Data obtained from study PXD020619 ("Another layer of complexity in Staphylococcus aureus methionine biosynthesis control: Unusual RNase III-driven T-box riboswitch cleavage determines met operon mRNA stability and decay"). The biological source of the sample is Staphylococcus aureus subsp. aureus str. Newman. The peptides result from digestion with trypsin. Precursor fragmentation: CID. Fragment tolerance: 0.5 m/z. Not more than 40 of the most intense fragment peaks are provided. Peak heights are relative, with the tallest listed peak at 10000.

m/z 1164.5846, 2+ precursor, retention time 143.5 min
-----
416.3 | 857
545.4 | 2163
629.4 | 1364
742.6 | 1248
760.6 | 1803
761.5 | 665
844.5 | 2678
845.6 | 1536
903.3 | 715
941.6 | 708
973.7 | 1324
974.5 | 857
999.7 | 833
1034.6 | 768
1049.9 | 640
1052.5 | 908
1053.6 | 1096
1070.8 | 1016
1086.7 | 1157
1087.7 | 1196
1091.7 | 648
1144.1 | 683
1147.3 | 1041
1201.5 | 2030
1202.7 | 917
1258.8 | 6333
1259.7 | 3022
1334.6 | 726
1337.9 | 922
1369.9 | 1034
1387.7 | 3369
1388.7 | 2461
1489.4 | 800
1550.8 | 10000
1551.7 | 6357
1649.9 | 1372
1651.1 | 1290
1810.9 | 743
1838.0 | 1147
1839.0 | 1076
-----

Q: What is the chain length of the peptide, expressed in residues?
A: Peptide length = 21 residues.

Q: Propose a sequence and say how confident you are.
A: LTYLSTVYEGDLEDALEALGR (almost certain, 99%)

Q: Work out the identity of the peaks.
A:
- 416.3: y4
- 545.4: y5
- 844.5: y8
- 973.7: y9
- 1086.7: y10
- 1201.5: y11
- 1258.8: y12
- 1387.7: y13
- 1550.8: y14
- 1649.9: y15
- 1838.0: y17
- 941.6: b8
- 1070.8: b9
- 760.6: b7-H2O
- 1052.5: b9-H2O
- 1053.6: b9-NH3
- 1337.9: b12-H2O
- 845.6: y8 isotope
- 974.5: y9 isotope
- 1202.7: y11 isotope
- 1259.7: y12 isotope
- 1388.7: y13 isotope
- 1551.7: y14 isotope
- 1651.1: y15 isotope
- 1839.0: y17 isotope

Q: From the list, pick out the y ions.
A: y4, y5, y8, y9, y10, y11, y12, y13, y14, y15 and y17.

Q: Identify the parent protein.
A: Glutamate synthase, large subunit (gltB, A0A0H3KEH4), residues 573 to 593.

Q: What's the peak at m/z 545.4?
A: m/z 545.4 = y5; the last 5 residues (EALGR), charge 1+.